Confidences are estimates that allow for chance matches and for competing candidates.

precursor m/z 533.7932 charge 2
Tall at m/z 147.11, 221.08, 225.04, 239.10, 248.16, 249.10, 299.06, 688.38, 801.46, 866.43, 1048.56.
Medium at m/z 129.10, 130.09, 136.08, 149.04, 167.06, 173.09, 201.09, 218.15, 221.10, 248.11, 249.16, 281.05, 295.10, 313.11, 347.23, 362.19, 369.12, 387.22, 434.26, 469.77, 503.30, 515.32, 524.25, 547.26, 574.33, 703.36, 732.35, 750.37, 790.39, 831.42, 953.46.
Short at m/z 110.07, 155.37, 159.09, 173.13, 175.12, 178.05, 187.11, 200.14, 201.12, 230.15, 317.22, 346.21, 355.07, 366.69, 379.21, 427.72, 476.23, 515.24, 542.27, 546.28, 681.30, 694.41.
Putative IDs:
1) QHINAWVAK, confident, 99%
Formula: C49H75N15O12
Error: -0.1 ppm
Intensity explained: 33%
Bonds covered: 8 of 8
What each peak is: imm(H) = 110.07, y1-18 = 129.10, y1-17 = 130.09, y1 = 147.11, imm(W) = 159.09, y2-18 = 200.14, y2-17 = 201.12, y2 = 218.15, b2-18 = 248.11, b2-17 = 249.10, y3 = 317.22, b3-17 = 362.19, b6-18^2 = 366.69, b3 = 379.21, y8^2 = 469.77, b4-17 = 476.23, y4 = 503.30, b5-18 = 546.28, b5-17 = 547.26, y5 = 574.33, y6 = 688.38, b6-18 = 732.35, b6 = 750.37, y7 = 801.46, b7-18 = 831.42

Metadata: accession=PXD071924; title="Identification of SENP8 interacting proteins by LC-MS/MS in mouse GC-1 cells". The biological source of the sample is Mus musculus. Sample details: strain: GC-1 spermatogonial cell line; material: cell lysate; genotype: Flag-SENP8 overexpression; extract: anti-Flag immunoprecipitation, in-gel digest. The digestion used trypsin. Instrument | Orbitrap Fusion Lumos. Fragment m/z values are singly charged equivalents where a charge could be assigned, and as recorded otherwise.